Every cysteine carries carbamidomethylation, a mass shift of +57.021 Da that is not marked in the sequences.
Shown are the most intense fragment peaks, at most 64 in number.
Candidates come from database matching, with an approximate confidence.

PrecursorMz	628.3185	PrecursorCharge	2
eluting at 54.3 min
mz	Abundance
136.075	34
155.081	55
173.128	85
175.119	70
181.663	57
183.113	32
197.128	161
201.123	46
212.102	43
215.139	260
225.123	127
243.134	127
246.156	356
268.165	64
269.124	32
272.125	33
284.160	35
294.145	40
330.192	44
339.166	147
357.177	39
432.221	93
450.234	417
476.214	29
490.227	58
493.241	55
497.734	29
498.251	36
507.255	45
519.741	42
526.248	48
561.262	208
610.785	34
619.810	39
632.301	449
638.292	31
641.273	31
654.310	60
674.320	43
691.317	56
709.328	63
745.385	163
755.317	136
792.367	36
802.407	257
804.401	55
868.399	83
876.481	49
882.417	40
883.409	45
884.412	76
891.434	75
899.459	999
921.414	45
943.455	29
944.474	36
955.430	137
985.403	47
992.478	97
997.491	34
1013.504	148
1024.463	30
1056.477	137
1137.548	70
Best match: ELNPGLAEADAR
Match confidence: 99%
Chemical formula: C52H86N16O20
Monoisotopic mass: 1254.6204 Da
Precursor mass error: +1.6 ppm
Explained intensity: 66%
Protein: Probable transcriptional regulatory protein (Probably TetR-family) (Rv2506, O06169)
Protein positions: 155-166
Taxon: Mycobacterium tuberculosis
Precursor neutral mass: 1254.622 Da
Explained peaks: {"int PG": 155.081, "y1+": 175.119, "int NP": 212.102, "a2+": 215.139, "b2-H2O+": 225.123, "b2+": 243.134, "y2+": 246.156, "int PGL": 268.165, "int NPG": 269.124, "int AEA": 272.125, "b3-H2O+": 339.166, "b3+": 357.177, "y4+": 432.221, "y9++": 450.234, "b5-H2O+": 493.241, "y10-H2O++": 498.251, "y10++": 507.255, "y5+": 561.262, "prec-NH3++": 619.810, "y6+": 632.301, "y7+": 745.385, "y8+": 802.407, "y9+": 899.459, "b10-H2O+": 992.478, "y10+": 1013.504}

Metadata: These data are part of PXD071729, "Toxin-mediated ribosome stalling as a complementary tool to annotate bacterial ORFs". Organism of origin: Mycobacterium tuberculosis H37Rv. Cultures induced with anhydrotetracycline 36 h, labelled with azidohomoalanine 12 h; newly synthesized proteins captured on alkyne click-chemistry resin, on-column trypsin digestion; label-free LC-MS/MS on Orbitrap Eclipse. Proteolytic enzyme: trypsin. Note that the instrument was Orbitrap Eclipse.